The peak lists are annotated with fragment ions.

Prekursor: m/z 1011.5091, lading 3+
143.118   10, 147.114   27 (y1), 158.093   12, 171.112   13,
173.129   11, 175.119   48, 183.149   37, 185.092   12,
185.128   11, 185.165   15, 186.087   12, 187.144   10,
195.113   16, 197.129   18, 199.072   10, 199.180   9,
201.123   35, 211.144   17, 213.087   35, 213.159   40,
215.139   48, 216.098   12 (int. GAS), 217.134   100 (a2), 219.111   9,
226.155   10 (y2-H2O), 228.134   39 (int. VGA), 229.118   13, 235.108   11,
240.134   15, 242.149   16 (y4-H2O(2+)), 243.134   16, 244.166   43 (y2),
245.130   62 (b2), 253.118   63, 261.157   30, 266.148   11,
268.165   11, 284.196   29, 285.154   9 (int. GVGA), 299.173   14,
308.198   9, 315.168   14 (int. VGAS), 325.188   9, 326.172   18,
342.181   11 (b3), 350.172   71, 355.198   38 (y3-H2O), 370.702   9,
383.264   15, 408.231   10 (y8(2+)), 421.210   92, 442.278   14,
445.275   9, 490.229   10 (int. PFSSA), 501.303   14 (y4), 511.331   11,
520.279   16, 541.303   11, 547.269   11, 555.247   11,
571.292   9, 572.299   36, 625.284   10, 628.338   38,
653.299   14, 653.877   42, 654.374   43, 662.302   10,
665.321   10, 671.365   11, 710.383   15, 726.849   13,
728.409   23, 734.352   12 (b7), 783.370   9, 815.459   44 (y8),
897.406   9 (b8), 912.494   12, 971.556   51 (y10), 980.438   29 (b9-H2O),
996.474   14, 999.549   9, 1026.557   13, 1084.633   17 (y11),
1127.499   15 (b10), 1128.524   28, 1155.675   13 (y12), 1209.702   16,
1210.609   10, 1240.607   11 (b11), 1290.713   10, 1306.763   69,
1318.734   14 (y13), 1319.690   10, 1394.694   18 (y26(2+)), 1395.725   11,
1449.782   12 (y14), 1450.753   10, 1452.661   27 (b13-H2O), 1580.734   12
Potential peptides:
#1 FPPFSSAYTELETIMYALGVGASVKEPK (99%)
PTMs: none | Formula: C141H214N30O42S | Error: -6.5 ppm | Bond coverage: 15 of 27 | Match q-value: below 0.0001 | Protein: Hydroxysteroid 17-beta dehydrogenase 4 (HSD17B4, A0ABI7YI61) | Taxon: Felis catus | Measured neutral mass: 3031.505 Da | Residues the ladder does not order: F1-P2, F4-A7, T9-E10, E12-I14, G19-V20, G21-V24, K25-E26

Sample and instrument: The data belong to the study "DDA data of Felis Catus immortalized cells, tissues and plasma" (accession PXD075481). The sample material stems from Felis catus. Conditions of this sample: material: brain tissue; health: healthy. The digesting enzyme was trypsin. How were the spectra acquired? On Q Exactive HF, using HCD.